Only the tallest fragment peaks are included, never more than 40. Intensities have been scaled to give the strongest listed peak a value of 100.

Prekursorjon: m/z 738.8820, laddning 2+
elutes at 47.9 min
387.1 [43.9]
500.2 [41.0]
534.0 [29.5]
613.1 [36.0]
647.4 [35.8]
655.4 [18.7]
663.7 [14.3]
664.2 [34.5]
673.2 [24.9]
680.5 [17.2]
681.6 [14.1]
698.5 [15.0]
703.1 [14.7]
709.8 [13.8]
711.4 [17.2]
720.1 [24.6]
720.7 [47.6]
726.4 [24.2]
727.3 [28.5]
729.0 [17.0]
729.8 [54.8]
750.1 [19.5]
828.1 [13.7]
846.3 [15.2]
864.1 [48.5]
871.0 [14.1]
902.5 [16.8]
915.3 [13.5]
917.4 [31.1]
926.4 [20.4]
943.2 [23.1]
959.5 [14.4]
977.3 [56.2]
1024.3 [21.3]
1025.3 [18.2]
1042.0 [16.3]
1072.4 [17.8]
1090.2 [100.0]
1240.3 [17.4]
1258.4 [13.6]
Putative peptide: ASDLILNTDFPASL
Est. probability: 99%
PTMs: none | Chemical formula: C66H105N15O23 | Calculated monoisotopic mass: 1475.7508 Da | Error: -0.9 ppm | Backbone bonds with an ion: 6 of 13 | Protein: Probable phosphoenolpyruvate synthase (ppsA, Q9HSA1) | Protein's organism: Halobacterium salinarum | Precursor neutral mass: 1475.749 Da | Termini: one end was not made by the enzyme | Order not shown by the fragments: A1-I5, F10-A12, S13-L14
Peaks accounted for: y5+ = 534.0, y7+ = 750.1, y8+ = 864.1, y9+ = 977.3, b5+ = 500.2, b6+ = 613.1, b7+ = 727.3, b8+ = 828.1, b9+ = 943.2, b12+ = 1258.4, b9-NH3+ = 926.4, b12-H2O+ = 1240.3, a9+ = 915.3, y4+ or b4+ = 387.1, b10-H2O+ or y10-H2O+ = 1072.4, y10+ or b10+ = 1090.2, precursor-H2O++ = 729.8

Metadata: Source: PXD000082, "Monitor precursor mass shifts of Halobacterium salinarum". The study covers Halobacterium salinarum and Homo sapiens. Recorded for this sample: strain: NRC-1; material: gas vesicle-depleted cell lysate; medium: complex Halobacterium medium with trace metals (CM+). The peptides result from digestion with trypsin. For these measurements the instrument was LTQ Orbitrap and fragmentation was done by CID. Low-resolution MS/MS; allow 0.5 m/z on fragment masses.